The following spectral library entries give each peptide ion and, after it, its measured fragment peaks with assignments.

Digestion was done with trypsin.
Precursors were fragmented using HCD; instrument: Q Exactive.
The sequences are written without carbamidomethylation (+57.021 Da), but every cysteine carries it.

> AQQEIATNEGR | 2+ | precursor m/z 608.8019
    599.776 -> I=10000
    647.310 -> I=8940 "y6+"
    288.134 -> I=8346
    889.422 -> I=7555
    317.219 -> I=6569
    760.395 -> I=6397 "y7+"
    200.103 -> I=6238 "b2+"
    1017.495 -> I=6170 "y9+"
    321.140 -> I=6118
    175.119 -> I=5095 "y1+"
    772.384 -> I=5070
    818.362 -> I=4972
    133.061 -> I=4375
    349.150 -> I=4259
    260.141 -> I=4206
    311.135 -> I=4185 "b3-NH3+"
    500.247 -> I=4173 "y9-H2O++"
    292.129 -> I=3732
    576.275 -> I=3716 "y5+"
    204.134 -> I=3557
    345.214 -> I=3526
    389.182 -> I=3382
    183.076 -> I=3373 "b2-NH3+"
    101.071 -> I=3294 "imm. Q"
    591.278 -> I=3131
    703.336 -> I=3131
    685.353 -> I=3088
    217.082 -> I=3055
    303.130 -> I=2986
    189.087 -> I=2947
    258.108 -> I=2736
    96.819 -> I=2710
    557.293 -> I=2664
    257.125 -> I=2416
    457.204 -> I=2318 "b4+"
    328.161 -> I=2215 "b3+"
    960.436 -> I=2200
    129.102 -> I=2122
    84.045 -> I=2108 "imm. E-H2O"
    283.139 -> I=2077
    517.273 -> I=2042
    590.249 -> I=1999
    89.071 -> I=1979
    86.097 -> I=1967 "imm. L/I"
    240.098 -> I=1962
    503.295 -> I=1723
    147.113 -> I=1624
    84.081 -> I=1616
    193.097 -> I=1523
    260.195 -> I=1487
    475.225 -> I=1482 "y4+"
    232.140 -> I=1461 "y2+"
    632.297 -> I=1454
    186.087 -> I=1373
    272.124 -> I=1365
    513.338 -> I=1350
    285.119 -> I=1336
    883.408 -> I=1273
    1000.467 -> I=1266 "y9-NH3+"
    667.278 -> I=1233
    1031.469 -> I=1230
    230.113 -> I=1229
    563.315 -> I=1219
    382.171 -> I=1206
Confidence: near certain, 99%

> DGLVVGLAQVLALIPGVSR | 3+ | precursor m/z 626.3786
    515.293 -> I=10000 "y5+"
    286.139 -> I=4204 "b3+"
    812.497 -> I=2554 "y8+"
    925.578 -> I=2416 "y9+"
    741.460 -> I=2339 "y7+"
    258.147 -> I=1743 "y5++"
    385.205 -> I=1743 "b4+"
    628.376 -> I=1721 "y6+"
    952.552 -> I=849 "b10+"
    369.240 -> I=786
    1136.660 -> I=729 "b12+"
    418.240 -> I=600 "y4+"
    1024.639 -> I=579 "y10+"
    484.274 -> I=564 "b5+"
    469.276 -> I=547
    175.119 -> I=517 "y1+"
    498.266 -> I=513 "y5-NH3+"
    766.476 -> I=508
    231.134 -> I=500
    357.212 -> I=477 "a4+"
    653.402 -> I=461
    725.421 -> I=438 "b8+"
    259.128 -> I=267
    953.539 -> I=266
    654.386 -> I=266 "b7+"
    853.479 -> I=266 "b9+"
    1065.623 -> I=260 "b11+"
    199.180 -> I=245
    752.465 -> I=242
    837.504 -> I=242
    372.211 -> I=239
    185.128 -> I=237 "internal LA"
    865.554 -> I=235
    341.218 -> I=224 "internal QVL"
    242.150 -> I=222 "internal GLA"
    254.150 -> I=202 "internal PGV"
    582.357 -> I=202
    216.097 -> I=200
    681.428 -> I=198
    147.113 -> I=196
    355.267 -> I=193
    301.117 -> I=190
    143.118 -> I=186 "internal GL-CO"
    200.102 -> I=185 "internal AQ"
    213.160 -> I=181 "internal LV"
    456.284 -> I=180
    270.180 -> I=176 "internal GLV"
    159.091 -> I=174
    608.358 -> I=170
    426.300 -> I=165
    485.291 -> I=162
    173.055 -> I=161 "b2+"
    396.212 -> I=159
    228.133 -> I=159 "internal QV"
    299.171 -> I=158 "internal AQV"
    1249.748 -> I=158 "b13+"
    171.112 -> I=157 "internal GL"
    347.123 -> I=156
    329.183 -> I=149
    452.244 -> I=144
    157.132 -> I=142 "internal LA-CO"
    268.165 -> I=141 "internal IPG"
    667.415 -> I=140
    609.275 -> I=139
Confidence: near certain, 99%

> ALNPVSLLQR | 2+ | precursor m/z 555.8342
    86.097 -> I=10000 "imm. L/I"
    812.498 -> I=7241 "y7+"
    157.133 -> I=3882 "a2+"
    185.128 -> I=3762 "b2+"
    215.139 -> I=3555
    616.378 -> I=2954 "y5+"
    120.081 -> I=2798
    868.467 -> I=2683
    406.753 -> I=2620 "y7++"
    683.386 -> I=2581
    299.171 -> I=2307 "b3+"
    175.119 -> I=2231 "y1+"
    87.056 -> I=2162 "imm. N"
    469.256 -> I=2028
    197.129 -> I=1956 "internal PV"
    926.540 -> I=1605 "y8+"
    136.076 -> I=1455
    129.102 -> I=1292
    582.340 -> I=1232
    84.045 -> I=1211 "imm. Q-NH3"
    243.133 -> I=1161
    225.123 -> I=1061
    228.134 -> I=1060 "internal LN"
    715.446 -> I=1049 "y6+"
    186.087 -> I=1042
    101.071 -> I=1015 "imm. Q"
    322.187 -> I=986
    416.261 -> I=968 "y3+"
    159.091 -> I=951
    169.133 -> I=950 "internal PV-CO"
    185.164 -> I=879
    102.055 -> I=847
    739.359 -> I=830
    254.150 -> I=817
    463.775 -> I=799 "y8++"
    84.081 -> I=724
    396.224 -> I=715 "b4+"
    96.817 -> I=663
    147.113 -> I=643
    213.159 -> I=637
    851.446 -> I=635
    303.179 -> I=628 "y2+"
    219.149 -> I=607
    177.102 -> I=581
    207.112 -> I=577
    493.238 -> I=577
    201.123 -> I=571 "internal SL"
    226.119 -> I=557
    446.749 -> I=544
    143.118 -> I=536
    212.102 -> I=516 "internal NP"
    199.180 -> I=505
    159.076 -> I=504
    187.072 -> I=489
    311.170 -> I=486 "internal NPV"
    110.072 -> I=484
    325.187 -> I=482 "internal LNP"
    173.128 -> I=474 "internal SL-CO"
    865.372 -> I=473
    529.348 -> I=427 "y4+"
    811.437 -> I=424
    183.149 -> I=423
    130.087 -> I=419
    129.066 -> I=418
Confidence: near certain, 99%

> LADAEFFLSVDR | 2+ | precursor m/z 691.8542
    120.081 -> I=10000 "imm. F"
    883.469 -> I=5122 "y7+"
    175.119 -> I=3694 "y1+"
    157.133 -> I=3279 "a2+"
    736.396 -> I=3054 "y6+"
    300.155 -> I=2957 "b3+"
    185.128 -> I=2900 "b2+"
    199.180 -> I=2839
    249.123 -> I=2756
    244.165 -> I=2754
    143.118 -> I=2732
    136.076 -> I=2644
    507.243 -> I=2625
    476.245 -> I=2544 "y4+"
    244.092 -> I=2456
    311.135 -> I=2422
    1198.571 -> I=2404 "y10+"
    1012.508 -> I=2256 "y8+"
    233.165 -> I=2224
    129.102 -> I=2179
    948.460 -> I=2155
    228.134 -> I=2065
    201.123 -> I=2032
    833.434 -> I=1914
    668.363 -> I=1866
    499.251 -> I=1842
    589.331 -> I=1820 "y5+"
    147.113 -> I=1735
    261.157 -> I=1707
    382.171 -> I=1564
    227.175 -> I=1501
    229.118 -> I=1499
    272.160 -> I=1475 "a3+"
    449.203 -> I=1475
    967.522 -> I=1472
    428.210 -> I=1448
    216.097 -> I=1428
    187.108 -> I=1377
    231.114 -> I=1365
    644.294 -> I=1328
    462.233 -> I=1321
    102.055 -> I=1317 "imm. E"
    259.108 -> I=1299
    200.139 -> I=1295
    673.391 -> I=1263
    211.144 -> I=1255
    317.189 -> I=1255
    682.858 -> I=1226
    357.176 -> I=1198
    1013.497 -> I=1186
    682.358 -> I=1183
    96.819 -> I=1181
    302.113 -> I=1172
    1083.551 -> I=1149 "y9+"
    177.102 -> I=1144
    171.113 -> I=1130
    1105.587 -> I=1113
    896.482 -> I=1086
    561.308 -> I=1077
    1269.606 -> I=1032 "y11+"
    240.098 -> I=1027
    829.379 -> I=1022
    929.505 -> I=1021
    290.147 -> I=1015 "y2+"
Confidence: near certain, 99%

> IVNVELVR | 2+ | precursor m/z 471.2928
    86.097 -> I=10000 "imm. L/I"
    185.165 -> I=3669 "a2+"
    729.425 -> I=3457 "y6+"
    72.082 -> I=3350 "imm. V"
    120.081 -> I=2450
    175.119 -> I=1962 "y1+"
    70.066 -> I=1899
    187.144 -> I=1826
    213.160 -> I=1151 "b2+"
    129.102 -> I=1034
    516.311 -> I=1019 "y4+"
    727.447 -> I=995
    177.102 -> I=983
    136.076 -> I=778
    403.230 -> I=739
    143.118 -> I=723
    96.819 -> I=713
    215.139 -> I=698
    615.383 -> I=674 "y5+"
    84.081 -> I=629
    101.071 -> I=602
    110.072 -> I=536
    84.045 -> I=534 "imm. E-H2O"
    201.123 -> I=479
    828.493 -> I=471 "y7+"
    688.381 -> I=459
    157.134 -> I=458
    595.283 -> I=437
    147.112 -> I=428
    387.270 -> I=420 "y3+"
    197.128 -> I=417
    102.056 -> I=411 "imm. E"
    186.124 -> I=392 "internal VN-CO"
    214.119 -> I=388 "internal VN"
    206.085 -> I=383
    74.061 -> I=378
    587.342 -> I=374
    327.204 -> I=373 "b3+"
    87.056 -> I=368 "imm. N"
    115.087 -> I=366
    502.297 -> I=359
    258.147 -> I=352
    185.130 -> I=351
    173.129 -> I=348
    242.149 -> I=348
    658.384 -> I=346
    183.149 -> I=342
    460.251 -> I=337
    158.092 -> I=336 "y1-NH3+"
    712.400 -> I=328 "y6-NH3+"
    319.168 -> I=317
    656.413 -> I=311
    143.081 -> I=309
    126.091 -> I=302
    199.181 -> I=301
    187.108 -> I=299
    244.165 -> I=293
    127.051 -> I=289
    69.071 -> I=289
    288.203 -> I=288
    88.040 -> I=286
    169.097 -> I=285
    414.244 -> I=280
    429.718 -> I=280
Confidence: near certain, 99%

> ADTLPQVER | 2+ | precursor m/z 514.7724
    628.340 -> I=10000 "y5+"
    86.097 -> I=5757 "imm. L/I"
    288.119 -> I=4314 "b3+"
    393.219 -> I=3628
    110.072 -> I=3079
    129.102 -> I=2817
    648.372 -> I=2800
    175.119 -> I=2656 "y1+"
    270.108 -> I=2573 "b3-H2O+"
    302.098 -> I=2495
    72.082 -> I=2485 "imm. V"
    159.076 -> I=2479 "a2+"
    131.082 -> I=2478
    84.045 -> I=2056 "imm. E-H2O"
    314.673 -> I=1992 "y5++"
    84.081 -> I=1947
    124.076 -> I=1641
    74.061 -> I=1472 "imm. T"
    101.071 -> I=1395 "imm. Q"
    355.197 -> I=1381
    741.429 -> I=1296 "y6+"
    147.113 -> I=1283
    383.192 -> I=1105 "b4-H2O+"
    187.071 -> I=1102 "b2+"
    120.081 -> I=1094
    102.055 -> I=1066 "imm. E"
    730.406 -> I=1017
    203.102 -> I=992
    235.120 -> I=911
    842.465 -> I=862 "y7+"
    96.821 -> I=859
    159.113 -> I=793
    485.280 -> I=790
    441.746 -> I=784
    136.076 -> I=773
    170.093 -> I=764
    382.186 -> I=754
    474.747 -> I=727
    401.206 -> I=681 "b4+"
    560.307 -> I=660
    130.087 -> I=640
    415.186 -> I=612
    243.136 -> I=612
    215.141 -> I=609 "internal TL"
    333.179 -> I=599
    453.715 -> I=596
    185.165 -> I=591
    185.129 -> I=583
    384.217 -> I=577
    198.088 -> I=568
    438.238 -> I=565
    217.134 -> I=564
    204.135 -> I=554
    187.145 -> I=550 "internal TL-CO"
    143.118 -> I=548
    465.735 -> I=541
    497.281 -> I=527
    141.066 -> I=522
    648.808 -> I=520
    230.151 -> I=518
    197.129 -> I=510 "internal TL-H2O"
    208.612 -> I=502
    244.167 -> I=498
    400.232 -> I=492
Confidence: very likely, 95%